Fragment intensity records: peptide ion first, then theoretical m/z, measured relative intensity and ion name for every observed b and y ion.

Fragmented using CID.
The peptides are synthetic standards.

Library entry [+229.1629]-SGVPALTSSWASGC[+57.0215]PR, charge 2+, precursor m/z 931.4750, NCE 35
317.202	5	b1
374.224	20	b2
473.292	41	b3
489.224	3	y4
570.345	2	b4
576.256	3	y5
641.382	9	b5
647.293	5	y6
695.333	1	y13²⁺
754.466	8	b6
833.372	5	y7
855.514	6	b7
920.404	2	y8
942.546	1	b8
1007.436	9	y9
1029.578	3	b9
1108.484	16	y10
1215.657	2	b10
1221.568	8	y11
1286.694	3	b11
1292.605	4	y12
1373.726	3	b12
1389.658	100	y13
1488.726	2	y14
1545.748	6	y15
1590.778	3	b14

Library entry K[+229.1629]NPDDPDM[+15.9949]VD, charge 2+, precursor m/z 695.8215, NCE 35
380.149	2	y3
448.737	4	b6²⁺
472.308	20	b2
495.176	2	y4
506.251	16	b7²⁺
579.769	29	b8²⁺
592.228	24	y5
629.303	100	b9²⁺
684.388	11	b4
707.255	2	y6
799.415	31	b5
896.468	2	b6
919.335	20	y8
1011.494	3	b7

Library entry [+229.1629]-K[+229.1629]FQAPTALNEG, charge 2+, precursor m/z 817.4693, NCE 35
319.125	1	y3
432.209	10	y4
515.826	4	b5²⁺
566.350	30	b6²⁺
587.428	19	b1
601.869	78	b7²⁺
658.411	47	b8²⁺
701.346	20	y7
715.432	53	b9²⁺
734.497	5	b2
772.384	5	y8
779.953	100	b10²⁺
862.555	20	b3
933.592	45	b4
1030.645	1	b5
1047.510	2	y10
1131.693	6	b6
1202.730	9	b7
1315.814	9	b8

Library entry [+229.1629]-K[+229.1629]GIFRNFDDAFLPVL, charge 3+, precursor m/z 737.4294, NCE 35
328.223	8	y3
441.307	1	y4
661.411	18	b7²⁺
718.924	3	b8²⁺
776.438	7	b9²⁺
811.956	2	b10²⁺
812.430	3	y14²⁺
885.491	26	b11²⁺
942.033	100	b12²⁺
1040.093	3	b14²⁺

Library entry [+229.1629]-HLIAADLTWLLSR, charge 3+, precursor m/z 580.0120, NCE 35
175.119	5	y1
244.663	2	y4²⁺
262.151	32	y2
297.202	8	b3²⁺
332.721	22	b4²⁺
337.703	4	y5²⁺
367.229	5	b1
368.239	12	b5²⁺
375.235	37	y3
388.227	4	y6²⁺
425.753	62	b6²⁺
444.769	7	y7²⁺
480.313	10	b2
482.295	43	b7²⁺
488.319	38	y4
502.282	3	y8²⁺
532.819	67	b8²⁺
537.801	5	y9²⁺
573.319	1	y10²⁺
593.397	11	b3
625.858	22	b9²⁺
629.861	2	y11²⁺
664.434	6	b4
674.398	54	y5
682.400	100	b10²⁺
735.471	6	b5
738.942	98	b11²⁺
775.446	46	y6
782.458	37	b12²⁺
850.498	11	b6
888.530	6	y7
963.582	5	b7
1003.557	9	y8
1064.630	4	b8
1074.594	3	y9
1145.631	4	y10

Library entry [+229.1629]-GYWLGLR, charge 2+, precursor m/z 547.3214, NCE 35
175.119	23	y1
229.658	18	y4²⁺
287.192	9	b1
288.203	3	y2
345.224	7	y3
450.255	17	b2
458.309	10	y4
636.334	45	b3
644.388	16	y5
749.418	64	b4
806.440	100	b5
807.451	50	y6
919.524	53	b6

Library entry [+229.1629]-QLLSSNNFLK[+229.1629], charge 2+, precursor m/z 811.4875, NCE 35
358.229	2	b1
376.276	100	y1
471.313	4	b2
476.277	29	y6²⁺
489.360	43	y2
576.335	27	y8²⁺
584.397	2	b3
632.877	8	y9²⁺
636.428	20	y3
671.429	51	b4
750.471	35	y4
758.461	35	b5
864.514	22	y5
872.504	14	b6
951.546	78	y6
986.547	25	b7
1038.578	4	y7
1133.615	29	b8
1151.662	6	y8
1246.699	59	b9
1264.746	16	y9

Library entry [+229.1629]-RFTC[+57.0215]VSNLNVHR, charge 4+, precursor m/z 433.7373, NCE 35
156.593	1	y2²⁺
175.119	6	y1
206.127	2	y3²⁺
263.148	3	y4²⁺
312.178	20	y2
313.510	4	y8³⁺
319.690	4	y5²⁺
376.712	25	y6²⁺
397.713	4	b4²⁺
400.536	8	y10³⁺
411.246	22	y3
420.228	2	y7²⁺
447.247	9	b5²⁺
469.762	2	y8²⁺
490.763	7	b6²⁺
519.943	6	b11³⁺
525.289	22	y4
533.340	2	b2
547.784	100	b7²⁺
549.777	1	y9²⁺
604.326	31	b8²⁺
638.373	1	y5
661.348	26	b9²⁺
710.882	3	b10²⁺

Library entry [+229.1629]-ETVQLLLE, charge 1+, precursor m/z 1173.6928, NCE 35
359.213	2	b1
460.260	4	b2
559.329	10	b3
687.387	31	b4
800.472	54	b5
913.556	100	b6
1026.640	83	b7

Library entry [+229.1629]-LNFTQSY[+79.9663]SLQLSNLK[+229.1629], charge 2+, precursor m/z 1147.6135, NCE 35
343.254	16	b1
376.276	48	y1
457.297	41	b2
489.360	37	y2
522.834	3	y7²⁺
603.403	28	y3
604.366	49	b3
687.865	22	y9²⁺
690.435	100	y4
705.413	40	b4
731.381	2	y10²⁺
795.411	3	y11²⁺
803.519	70	y5
833.472	60	b5
919.469	6	y13²⁺
920.504	24	b6
931.577	53	y6
976.490	8	y14²⁺
1044.661	24	y7
1131.693	58	y8
1163.534	10	b7
1250.566	11	b8
1363.650	41	b9
1374.723	21	y9
1461.755	60	y10
1491.708	52	b10
1589.814	3	y11
1604.792	52	b11
1690.861	37	y12
1691.824	31	b12
1805.867	20	b13
1837.930	21	y13
1918.951	38	b14
1951.973	23	y14

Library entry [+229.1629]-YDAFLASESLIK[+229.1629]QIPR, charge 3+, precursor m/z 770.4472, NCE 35
272.172	11	y2
385.256	5	y3
393.234	10	b1
435.790	5	y5²⁺
492.332	4	y6²⁺
508.260	62	b2
513.314	13	y4
548.874	9	y7²⁺
579.298	16	b3
592.390	74	y8²⁺
656.911	2	y9²⁺
700.427	19	y10²⁺
726.366	45	b4
735.946	19	y11²⁺
792.488	14	y12²⁺
839.450	32	b5
866.022	26	y13²⁺
870.572	25	y5
899.014	41	b12²⁺
901.541	100	y14²⁺
910.487	27	b6
959.054	45	y15²⁺
963.043	76	b13²⁺
983.656	22	y6
997.519	10	b7
1019.585	59	b14²⁺
1068.111	25	b15²⁺
1096.740	7	y7
1126.562	13	b8
1183.772	13	y8
1213.594	7	b9
1312.815	5	y9
1326.678	3	b10
1399.847	8	y10
1439.762	3	b11
1470.884	4	y11

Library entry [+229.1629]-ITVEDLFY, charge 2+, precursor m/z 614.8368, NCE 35
182.081	3	y1
329.150	26	y2
343.254	6	b1
543.370	6	b3
557.261	3	y4
686.303	3	y5
787.440	15	b5
900.524	100	b6
1047.592	18	b7

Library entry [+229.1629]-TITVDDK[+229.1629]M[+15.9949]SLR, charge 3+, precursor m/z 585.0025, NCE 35
440.268	100	y5²⁺
497.781	100	y6²⁺
616.369	20	b7²⁺
759.445	80	b5
789.944	40	b10²⁺
874.472	60	b6